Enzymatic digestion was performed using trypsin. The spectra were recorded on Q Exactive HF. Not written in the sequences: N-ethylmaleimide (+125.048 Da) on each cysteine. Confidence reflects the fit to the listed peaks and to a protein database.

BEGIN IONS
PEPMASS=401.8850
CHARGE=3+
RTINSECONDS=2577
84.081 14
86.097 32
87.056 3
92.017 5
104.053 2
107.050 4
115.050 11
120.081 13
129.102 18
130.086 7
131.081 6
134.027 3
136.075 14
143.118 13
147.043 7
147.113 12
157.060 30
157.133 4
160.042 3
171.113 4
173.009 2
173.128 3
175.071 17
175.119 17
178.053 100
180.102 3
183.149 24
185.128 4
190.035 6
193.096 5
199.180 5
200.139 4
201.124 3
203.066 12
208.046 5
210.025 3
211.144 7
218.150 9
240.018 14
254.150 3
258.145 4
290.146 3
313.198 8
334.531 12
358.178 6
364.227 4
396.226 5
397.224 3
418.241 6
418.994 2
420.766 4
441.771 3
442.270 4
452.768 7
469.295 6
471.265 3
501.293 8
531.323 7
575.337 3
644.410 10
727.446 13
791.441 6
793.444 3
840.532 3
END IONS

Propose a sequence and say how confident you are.
SDPIM(+15.99)LLKDR
Estimated probability: 99%

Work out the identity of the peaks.
ion	m/z
y1	175.119
y2	290.146
y3	418.241
y4	531.323
y5	644.410
y6	791.441
y6++	396.226
y7++	452.768
y8++	501.293
y8+++	334.531
b2	203.066
y6-CH4SO	727.446
y6-CH4SO++	364.227
y7-CH4SO	840.532
y7-CH4SO++	420.766
y8-CH4SO++	469.295
a2	175.071
internal PIM(+15.99)	358.178
internal PIM(+15.99)L	471.265
imm(K-NH3)	84.081
imm(L/I)	86.097
imm(M)	104.053